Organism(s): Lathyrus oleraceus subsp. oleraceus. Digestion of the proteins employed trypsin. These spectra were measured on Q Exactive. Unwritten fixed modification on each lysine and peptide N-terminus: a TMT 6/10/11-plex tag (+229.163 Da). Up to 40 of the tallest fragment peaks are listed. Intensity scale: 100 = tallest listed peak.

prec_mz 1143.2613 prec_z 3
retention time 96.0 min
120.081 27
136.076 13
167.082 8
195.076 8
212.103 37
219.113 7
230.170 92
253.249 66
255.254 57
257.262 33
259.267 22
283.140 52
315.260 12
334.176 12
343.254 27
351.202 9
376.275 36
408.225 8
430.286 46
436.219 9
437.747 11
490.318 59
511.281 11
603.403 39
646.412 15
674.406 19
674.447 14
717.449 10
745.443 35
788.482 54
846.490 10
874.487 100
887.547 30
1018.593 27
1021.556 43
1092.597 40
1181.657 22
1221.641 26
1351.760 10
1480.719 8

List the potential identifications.
LSPFAEFAESGDSNPNALGLYMVNALNK, probability 0.99

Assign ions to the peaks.
immonium F (120.081); immonium Y (136.076); int(NP) (212.103); int(FA) (219.113); intact tag (230.170); int(PNA) (283.140); a1 (315.260); int(GLY) (334.176); b1 (343.254); y1 (376.275); b2 (430.286); y2 (490.318); y3 (603.403); a4 (646.412); b4 (674.406); a5 (717.449); b5 (745.443); y5 (788.482); a6 (846.490); b6 (874.487); y6 (887.547); y7 (1018.593); b7 (1021.556); b8 (1092.597); y8 (1181.657); b9 (1221.641); y10 (1351.760); b12 (1480.719)

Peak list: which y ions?
y1, y2, y3, y5, y6, y7, y8 and y10.

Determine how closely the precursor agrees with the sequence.
The error is +2.5 ppm relative to the theoretical m/z of 1143.2585.

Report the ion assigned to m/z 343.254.
The annotation at m/z 343.254 is b1, which stands for the first residue (L), charge 1+.

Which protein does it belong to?
12-oxophytodienoate reductase 11, variant 3 (PsOPR1, Q76FS1, Pisum sativum), residues 229 to 256; number of other genes with the same peptide: 2.